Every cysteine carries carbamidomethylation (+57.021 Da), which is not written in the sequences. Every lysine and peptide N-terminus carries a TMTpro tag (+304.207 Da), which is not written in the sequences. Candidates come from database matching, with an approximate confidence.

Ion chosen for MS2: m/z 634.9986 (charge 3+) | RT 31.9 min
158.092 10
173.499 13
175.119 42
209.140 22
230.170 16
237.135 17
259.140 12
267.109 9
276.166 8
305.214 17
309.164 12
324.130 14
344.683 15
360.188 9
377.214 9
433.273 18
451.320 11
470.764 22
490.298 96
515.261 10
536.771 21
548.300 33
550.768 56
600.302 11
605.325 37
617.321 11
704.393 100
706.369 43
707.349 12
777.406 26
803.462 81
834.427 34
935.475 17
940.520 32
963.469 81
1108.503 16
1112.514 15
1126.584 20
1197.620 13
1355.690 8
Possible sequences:
- QDSAAGEHVVDLTTR (confidence 99%)
Explained intensity: 88%
Bonds covered: 13 of 14
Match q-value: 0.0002
From protein: Biorientation of chromosomes in cell division 1-like 1 (Bod1l1, M0RC54)
Location: 1421-1435
Species: Rattus norvegicus
Measured neutral mass: 1901.974 Da
Peak labels: 158.092: y1-NH3, 175.119: y1, 209.140: internal HV-CO, 237.135: internal HV, 259.140: y2-NH3, 267.109: internal EH, 276.166: y2, 305.214: whole tag, 324.130: internal GEH, 360.188: y3-NH3, 377.214: y3, 433.273: b1, 470.764: y8++, 490.298: y4, 548.300: b2, 550.768: b8++, 600.302: b9++, 605.325: y5, 617.321: b3-H2O, 704.393: y6, 706.369: b4, 707.349: b11++, 777.406: b5, 803.462: y7, 834.427: b6, 935.475: a7, 940.520: y8, 963.469: b7, 1126.584: y10, 1197.620: y11, 1355.690: y13

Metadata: Organism: Rattus norvegicus. Experimental condition: material: whole brain. Proteolysis: trypsin. Fragmentation: HCD; instrument: Orbitrap Fusion.